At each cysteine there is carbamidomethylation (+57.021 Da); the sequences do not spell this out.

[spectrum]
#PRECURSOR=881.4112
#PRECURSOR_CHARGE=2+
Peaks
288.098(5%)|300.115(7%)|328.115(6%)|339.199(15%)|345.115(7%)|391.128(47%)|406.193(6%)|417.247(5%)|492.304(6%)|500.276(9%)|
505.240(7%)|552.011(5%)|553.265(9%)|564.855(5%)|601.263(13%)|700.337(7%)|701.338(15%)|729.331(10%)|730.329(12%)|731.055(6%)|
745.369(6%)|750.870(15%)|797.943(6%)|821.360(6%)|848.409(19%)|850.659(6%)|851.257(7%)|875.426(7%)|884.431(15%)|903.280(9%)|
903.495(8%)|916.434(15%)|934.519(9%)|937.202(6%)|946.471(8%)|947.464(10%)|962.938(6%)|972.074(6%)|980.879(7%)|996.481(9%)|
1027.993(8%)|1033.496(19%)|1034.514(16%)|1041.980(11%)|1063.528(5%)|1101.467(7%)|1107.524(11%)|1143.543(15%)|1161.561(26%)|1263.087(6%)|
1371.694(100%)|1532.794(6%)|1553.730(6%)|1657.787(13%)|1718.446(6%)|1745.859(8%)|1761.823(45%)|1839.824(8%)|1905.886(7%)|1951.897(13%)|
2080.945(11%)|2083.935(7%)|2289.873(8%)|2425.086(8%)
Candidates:
1. TCEPIQSVFFFSGDK (prob. 0.99)
Bonds covered: 8 of 14; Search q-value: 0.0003; Protein match: Vitronectin (VTN, P04004); Position in protein: 429-443; Measured neutral mass: 1760.808 Da; Termini: one end was not made by the enzyme
Explained peaks: 406.193 [y4], 553.265 [y5], 700.337 [y6], 946.471 [y8], 1033.496 [y9], 1161.561 [y10], 1371.694 [y12], 750.870 [y13^2], 391.128 [b3], 601.263 [b5], 729.331 [b6], 1143.543 [y10-18], 1761.823 [precursor]

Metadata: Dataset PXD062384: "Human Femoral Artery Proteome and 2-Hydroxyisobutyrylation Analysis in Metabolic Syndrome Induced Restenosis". The sample analysed here came from Homo sapiens. The enzyme used for digestion was trypsin. These spectra were measured on timsTOF Pro. Fragment m/z values are singly charged equivalents where a charge could be assigned, and as recorded otherwise.